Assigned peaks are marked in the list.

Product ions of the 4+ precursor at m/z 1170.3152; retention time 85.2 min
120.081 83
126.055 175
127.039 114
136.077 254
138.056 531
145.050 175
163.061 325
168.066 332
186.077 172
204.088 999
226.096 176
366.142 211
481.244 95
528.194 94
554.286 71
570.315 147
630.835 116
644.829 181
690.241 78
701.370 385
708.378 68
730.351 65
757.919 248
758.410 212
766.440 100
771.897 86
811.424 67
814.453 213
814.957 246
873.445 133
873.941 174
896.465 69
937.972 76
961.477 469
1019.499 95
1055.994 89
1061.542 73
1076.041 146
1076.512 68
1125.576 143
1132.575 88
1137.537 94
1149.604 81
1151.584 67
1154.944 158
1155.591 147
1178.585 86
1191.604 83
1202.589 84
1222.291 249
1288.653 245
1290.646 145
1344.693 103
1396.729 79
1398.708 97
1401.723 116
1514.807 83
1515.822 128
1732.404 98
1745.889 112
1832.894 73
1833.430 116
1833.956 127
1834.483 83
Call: no peptide assigned

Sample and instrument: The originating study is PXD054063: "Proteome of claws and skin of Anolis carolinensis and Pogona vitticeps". The study's record names Anolis carolinensis and Pogona vitticeps. Recorded for this sample: material: back skin. Proteolysis: trypsin. Setup: Orbitrap Exploris 480, HCD.